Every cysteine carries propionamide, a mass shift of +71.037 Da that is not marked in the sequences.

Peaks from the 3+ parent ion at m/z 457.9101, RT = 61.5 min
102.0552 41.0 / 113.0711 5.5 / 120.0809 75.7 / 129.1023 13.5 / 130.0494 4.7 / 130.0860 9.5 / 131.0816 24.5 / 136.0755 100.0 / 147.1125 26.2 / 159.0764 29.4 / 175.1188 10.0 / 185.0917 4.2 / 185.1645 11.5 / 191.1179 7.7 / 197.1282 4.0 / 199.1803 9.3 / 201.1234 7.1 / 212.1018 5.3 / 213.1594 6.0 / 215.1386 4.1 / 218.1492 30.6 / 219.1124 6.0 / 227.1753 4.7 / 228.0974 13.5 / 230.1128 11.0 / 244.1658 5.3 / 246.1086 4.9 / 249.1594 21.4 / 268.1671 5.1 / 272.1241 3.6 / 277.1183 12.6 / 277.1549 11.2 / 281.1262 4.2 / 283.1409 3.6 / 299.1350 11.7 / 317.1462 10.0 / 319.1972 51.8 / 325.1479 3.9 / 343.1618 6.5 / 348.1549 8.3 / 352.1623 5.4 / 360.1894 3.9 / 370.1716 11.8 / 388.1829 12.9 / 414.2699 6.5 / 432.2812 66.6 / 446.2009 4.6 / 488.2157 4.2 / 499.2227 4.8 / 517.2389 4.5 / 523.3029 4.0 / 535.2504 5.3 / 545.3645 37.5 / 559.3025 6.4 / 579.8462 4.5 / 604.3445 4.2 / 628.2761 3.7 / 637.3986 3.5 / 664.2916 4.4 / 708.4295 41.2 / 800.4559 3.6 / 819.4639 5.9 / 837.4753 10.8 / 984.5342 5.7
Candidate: ASSAAFEYIITAK - confident
Molecular formula: C63H98N14O20 | Monoisotopic mass: 1370.7082 Da | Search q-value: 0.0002
Peaks accounted for:
102.0552  Imm-E
120.0809  Imm-F
129.1023  y(1)-H2O
130.0860  y(1)-NH3
131.0816  a(2)
136.0755  Imm-Y
147.1125  y(1)
159.0764  b(2)
191.1179  internal AF-CO
197.1282  internal IT-H2O
199.1803  internal II-CO
201.1234  y(2)-NH3
212.1018  internal SAA-H2O
215.1386  internal IT
218.1492  y(2)
219.1124  internal AF
227.1753  internal II
228.0974  b(3)-H2O
230.1128  internal SAA
246.1086  b(3)
249.1594  internal YI-CO
277.1183  internal FE
277.1549  internal YI
299.1350  b(4)-H2O
317.1462  b(4)
319.1972  y(3)
348.1549  internal AFE
360.1894  a(5)
370.1716  b(5)-H2O
388.1829  b(5)
414.2699  y(4)-H2O
432.2812  y(4)
517.2389  b(6)-H2O
535.2504  b(6)
545.3645  y(5)
664.2916  b(7)
708.4295  y(6)
819.4639  y(7)-H2O
837.4753  y(7)
984.5342  y(8)

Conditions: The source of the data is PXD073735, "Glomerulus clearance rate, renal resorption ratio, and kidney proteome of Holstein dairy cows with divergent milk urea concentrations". The analysed material came from Bos taurus. Sample conditions: strain: German Holstein; material: kidney cortex and medulla; medium: total mixed ration, 15% crude protein. The enzyme used for digestion was trypsin. Measurements were performed with Q Exactive HF as the instrument.